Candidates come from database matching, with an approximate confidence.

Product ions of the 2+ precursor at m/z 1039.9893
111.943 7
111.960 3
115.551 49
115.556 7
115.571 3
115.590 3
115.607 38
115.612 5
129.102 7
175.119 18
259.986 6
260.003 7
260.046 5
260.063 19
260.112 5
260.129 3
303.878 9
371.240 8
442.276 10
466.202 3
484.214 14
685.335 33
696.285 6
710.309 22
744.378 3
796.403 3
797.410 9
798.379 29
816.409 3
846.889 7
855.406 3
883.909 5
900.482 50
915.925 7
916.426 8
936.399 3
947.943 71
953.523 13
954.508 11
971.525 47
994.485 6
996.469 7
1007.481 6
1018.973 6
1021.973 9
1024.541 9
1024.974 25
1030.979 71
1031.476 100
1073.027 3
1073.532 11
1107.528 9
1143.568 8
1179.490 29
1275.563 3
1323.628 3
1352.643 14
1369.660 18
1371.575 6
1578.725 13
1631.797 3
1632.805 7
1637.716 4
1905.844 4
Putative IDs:
- SPGAGNPEPEQDC[Carbamidomethyl]AARAPVR (0.99)
Modifications: carbamidomethylation on C13
Molecular formula: C84H135N29O31S
Monoisotopic mass: 2077.9599 Da
Error: +2.0 ppm
Backbone bonds with an ion: 11 of 19
Species: Homo sapiens
Peak identities:
111.943 7 unknown
111.960 3 unknown
115.551 49 unknown
115.556 7 unknown
115.571 3 unknown
115.590 3 unknown
115.607 38 unknown
115.612 5 unknown
129.102 7 unknown
175.119 18 y(1)
259.986 6 unknown
260.003 7 unknown
260.046 5 unknown
260.063 19 unknown
260.112 5 unknown
260.129 3 unknown
303.878 9 unknown
371.240 8 y(3)
442.276 10 y(4)
466.202 3 b(6)-H2O
484.214 14 b(6)
685.335 33 y(12)++
696.285 6 PEPEQD internal
710.309 22 b(8)
744.378 3 unknown
796.403 3 unknown
797.410 9 unknown
798.379 29 y(14)++
816.409 3 unknown
846.889 7 y(15)-NH3++
855.406 3 y(15)++
883.909 5 y(16)++
900.482 50 y(8)
915.925 7 unknown
916.426 8 unknown
936.399 3 b(10)
947.943 71 y(18)++
953.523 13 unknown
954.508 11 unknown
971.525 47 unknown
994.485 6 unknown
996.469 7 y(19)++
1007.481 6 unknown
1018.973 6 unknown
1021.973 9 unknown
1024.541 9 unknown
1024.974 25 unknown
1030.979 71 p-H2O++
1031.476 100 p-NH3++
1073.027 3 unknown
1073.532 11 unknown
1107.528 9 unknown
1143.568 8 y(10)
1179.490 29 b(12)
1275.563 3 unknown
1323.628 3 unknown
1352.643 14 y(12)-NH3
1369.660 18 y(12)
1371.575 6 unknown
1578.725 13 y(14)-NH3
1631.797 3 unknown
1632.805 7 unknown
1637.716 4 unknown
1905.844 4 unknown

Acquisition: The sample was prepared from Homo sapiens. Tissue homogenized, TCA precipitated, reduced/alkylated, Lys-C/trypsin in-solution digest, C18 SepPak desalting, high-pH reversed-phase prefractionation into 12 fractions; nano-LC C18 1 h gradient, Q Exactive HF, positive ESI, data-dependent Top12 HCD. Sample conditions: material: right atrium biopsy; clinical group: mitral valve regurgitation; fraction: 10. The proteins underwent trypsin digestion. Peptides were fragmented with HCD.